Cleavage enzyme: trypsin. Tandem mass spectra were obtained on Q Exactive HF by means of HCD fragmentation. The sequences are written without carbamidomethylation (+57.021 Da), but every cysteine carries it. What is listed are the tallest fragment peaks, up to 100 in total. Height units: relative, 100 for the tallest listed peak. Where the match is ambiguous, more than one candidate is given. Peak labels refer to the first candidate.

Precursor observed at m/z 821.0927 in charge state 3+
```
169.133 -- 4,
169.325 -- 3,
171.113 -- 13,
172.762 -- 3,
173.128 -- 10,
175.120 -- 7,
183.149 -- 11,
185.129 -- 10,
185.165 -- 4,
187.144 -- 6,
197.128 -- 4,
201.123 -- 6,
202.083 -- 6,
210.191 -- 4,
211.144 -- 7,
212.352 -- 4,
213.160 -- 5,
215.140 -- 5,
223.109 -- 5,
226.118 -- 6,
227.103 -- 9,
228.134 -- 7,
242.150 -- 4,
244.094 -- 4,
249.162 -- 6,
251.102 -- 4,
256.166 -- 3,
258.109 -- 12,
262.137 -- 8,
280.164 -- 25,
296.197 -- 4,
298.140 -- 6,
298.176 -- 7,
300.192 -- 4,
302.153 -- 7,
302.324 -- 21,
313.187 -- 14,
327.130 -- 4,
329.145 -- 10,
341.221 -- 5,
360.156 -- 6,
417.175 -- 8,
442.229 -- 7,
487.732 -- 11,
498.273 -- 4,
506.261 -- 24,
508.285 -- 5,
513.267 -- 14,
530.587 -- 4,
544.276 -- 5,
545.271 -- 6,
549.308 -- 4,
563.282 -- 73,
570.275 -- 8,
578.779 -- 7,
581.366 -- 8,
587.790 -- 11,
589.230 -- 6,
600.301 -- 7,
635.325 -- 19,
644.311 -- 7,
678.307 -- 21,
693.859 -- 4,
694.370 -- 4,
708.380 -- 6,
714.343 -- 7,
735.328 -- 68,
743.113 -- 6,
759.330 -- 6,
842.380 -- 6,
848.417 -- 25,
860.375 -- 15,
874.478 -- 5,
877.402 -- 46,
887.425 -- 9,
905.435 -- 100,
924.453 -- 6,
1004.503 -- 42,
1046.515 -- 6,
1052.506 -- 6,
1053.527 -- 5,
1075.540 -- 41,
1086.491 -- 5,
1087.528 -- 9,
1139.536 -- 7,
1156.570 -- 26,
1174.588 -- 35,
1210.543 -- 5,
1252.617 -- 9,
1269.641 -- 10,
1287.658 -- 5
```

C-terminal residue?
That is lysine (K).

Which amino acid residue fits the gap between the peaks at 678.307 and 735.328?
A difference of 57.021 is observed; it matches glycine (G), residue mass 57.021.

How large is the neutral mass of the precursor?
2460.256 Da, from (m/z − 1.00728) × 3.

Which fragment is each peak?
* 262.14 = y2
* 506.26 = y4
* 563.28 = y5
* 678.31 = y6
* 735.33 = y7
* 848.42 = y8
* 905.44 = y9
* 1004.50 = y10
* 1075.54 = y11
* 874.48 = y17^2
* 185.13 = b2
* 313.19 = b3
* 442.23 = b4
* 513.27 = b5
* 600.30 = b6
* 714.34 = b7
* 877.40 = b8
* 1087.53 = b10
* 1174.59 = b11
* 1287.66 = b12
* 545.27 = y5-18
* 887.43 = y9-18
* 860.38 = b8-17
* 1156.57 = b11-18
* 1269.64 = b12-18
* 171.11 = int(VA)
* 173.13 = int(LS-28)
* 183.15 = int(PL-28)
* 185.17 = int(IV-28)
* 201.12 = int(LS)
* 202.08 = int(SN)
* 211.14 = int(PL)
* 213.16 = int(IV)
* 228.13 = int(AVG)
* 242.15 = int(LQ)
* 258.11 = int(QE)
* 280.16 = int(PLS-18)
* 298.18 = int(PLS)
* 300.19 = int(SIV)
* 327.13 = int(GDGP)
* 329.15 = int(QEA)
* 360.16 = int(PFD)
* 417.18 = int(DGPF)
* 581.37 = int(PLSIVA)

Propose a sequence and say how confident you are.
ALQEASNYPLSIVAVGLGDGPFDK [near certain, 99%]

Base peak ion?
The peak at m/z 905.435 is y9: the last 9 residues (GLGDGPFDK), charge 1+.

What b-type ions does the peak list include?
b2, b3, b4, b5, b6, b7, b8, b10, b11 and b12.

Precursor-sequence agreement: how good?
The m/z should be 821.0918 in theory, so the error is +1.1 ppm.